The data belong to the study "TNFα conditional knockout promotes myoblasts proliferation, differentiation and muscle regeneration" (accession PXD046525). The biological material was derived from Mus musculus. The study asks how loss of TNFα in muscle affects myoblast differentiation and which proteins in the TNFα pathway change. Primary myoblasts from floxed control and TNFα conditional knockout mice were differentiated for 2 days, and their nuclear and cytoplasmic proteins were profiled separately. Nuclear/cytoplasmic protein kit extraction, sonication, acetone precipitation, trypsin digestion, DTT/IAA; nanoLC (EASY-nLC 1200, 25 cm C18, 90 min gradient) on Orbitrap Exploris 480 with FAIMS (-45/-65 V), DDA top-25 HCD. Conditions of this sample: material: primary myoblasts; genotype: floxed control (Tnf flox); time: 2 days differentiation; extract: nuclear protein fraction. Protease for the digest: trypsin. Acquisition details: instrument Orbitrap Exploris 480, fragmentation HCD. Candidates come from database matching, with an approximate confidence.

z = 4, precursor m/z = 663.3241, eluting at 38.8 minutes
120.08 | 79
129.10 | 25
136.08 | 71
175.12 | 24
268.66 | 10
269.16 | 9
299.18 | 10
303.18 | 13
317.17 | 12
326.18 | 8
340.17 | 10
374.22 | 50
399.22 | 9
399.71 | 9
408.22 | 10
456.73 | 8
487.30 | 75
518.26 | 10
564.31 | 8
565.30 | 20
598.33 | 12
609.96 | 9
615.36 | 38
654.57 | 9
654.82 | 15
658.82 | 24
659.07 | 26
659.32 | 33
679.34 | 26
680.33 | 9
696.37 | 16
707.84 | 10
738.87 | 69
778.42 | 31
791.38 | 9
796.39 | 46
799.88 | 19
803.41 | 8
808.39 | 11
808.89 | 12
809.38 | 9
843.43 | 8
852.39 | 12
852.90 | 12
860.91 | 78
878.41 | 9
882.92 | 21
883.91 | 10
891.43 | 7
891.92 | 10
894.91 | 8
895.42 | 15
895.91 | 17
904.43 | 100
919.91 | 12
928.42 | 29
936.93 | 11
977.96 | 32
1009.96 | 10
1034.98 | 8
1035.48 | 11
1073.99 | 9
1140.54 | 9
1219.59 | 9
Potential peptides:
1. QDKPINFSEDTRPSPC(cam)YQLAQR | 0.99
Modified residues: carbamidomethylation on C16 | Monoisotopic mass: 2649.2605 Da | Error: +2.5 ppm | Matched intensity: 80% | Bonds covered: 14 of 21 | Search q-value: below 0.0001 | Species: Mus musculus | Measured neutral mass: 2649.267 Da
Interpreted peaks:
- y1, 175.12
- y2, 303.18
- y3, 374.22
- y4, 487.30
- y5, 615.36
- y6, 778.42
- y8^2+, 518.26
- y10, 1219.59
- y12^2+, 738.87
- y13^2+, 796.39
- y14^2+, 860.91
- y15^2+, 904.43
- y16^2+, 977.96
- y17^2+, 1034.98
- b6, 696.37
- b7, 843.43
- b14^2+, 808.39
- b16^2+, 936.93
- y5-NH3, 598.33
- y14-NH3^2+, 852.39
- y15-H2O^2+, 895.42
- y15-NH3^2+, 895.91
- b5-H2O, 564.31
- b5-NH3, 565.30
- b6-NH3, 679.34
- b6-NH3^2+, 340.17
- b8-H2O^2+, 456.73
- b12-NH3^2+, 707.84
- b14-NH3^2+, 799.88
- b16-NH3^2+, 928.42
- b17-NH3^2+, 1009.96
- b18-NH3^2+, 1073.99
- p-H2O^4+, 658.82
- p-NH3^4+, 659.07
- imm(F), 120.08
- imm(Y), 136.08
- p-NH3^4+ M+1, 659.32
- b14^2+ M+1, 808.89
- y17^2+ M+1, 1035.48